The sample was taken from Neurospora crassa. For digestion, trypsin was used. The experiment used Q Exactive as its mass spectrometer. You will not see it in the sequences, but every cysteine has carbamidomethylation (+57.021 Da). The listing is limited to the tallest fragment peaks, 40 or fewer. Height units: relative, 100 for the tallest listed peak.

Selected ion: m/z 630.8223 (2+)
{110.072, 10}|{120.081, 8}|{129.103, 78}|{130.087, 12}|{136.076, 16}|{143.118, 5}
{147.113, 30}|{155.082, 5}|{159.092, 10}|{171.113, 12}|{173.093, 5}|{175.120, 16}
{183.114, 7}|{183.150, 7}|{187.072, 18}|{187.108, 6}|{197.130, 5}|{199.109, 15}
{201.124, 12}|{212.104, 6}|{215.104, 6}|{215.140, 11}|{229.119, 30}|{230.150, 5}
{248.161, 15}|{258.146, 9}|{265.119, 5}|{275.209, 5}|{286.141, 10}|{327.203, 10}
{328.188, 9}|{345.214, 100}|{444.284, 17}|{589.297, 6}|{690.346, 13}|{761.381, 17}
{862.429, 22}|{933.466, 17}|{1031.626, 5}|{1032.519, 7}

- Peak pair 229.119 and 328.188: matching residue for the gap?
  Gap of 99.069 observed, consistent with residue mass 99.068 for valine (V).

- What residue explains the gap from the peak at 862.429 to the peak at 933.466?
  The gap equals 71.037 and corresponds to alanine (A), which has a residue mass of 71.037.

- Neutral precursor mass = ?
  Evaluating 2 × (m/z − 1.00728) gives 1259.630 Da.

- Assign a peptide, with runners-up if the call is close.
  IDVATATGRDEL - very high

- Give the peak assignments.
  201.124: a(2), 229.119: b(2), 286.141: int(DVA), 328.188: b(3), 589.297: y(5), 690.346: y(6), 761.381: y(7), 862.429: y(8), 933.466: y(9)

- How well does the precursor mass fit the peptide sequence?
  The theoretical m/z is 630.8251, which gives an error of -4.5 ppm.

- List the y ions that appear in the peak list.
  y5, y6, y7, y8 and y9.

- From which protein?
  CAAX prenyl protease (NCU03637, Q7RVV7), residues 451 to 462.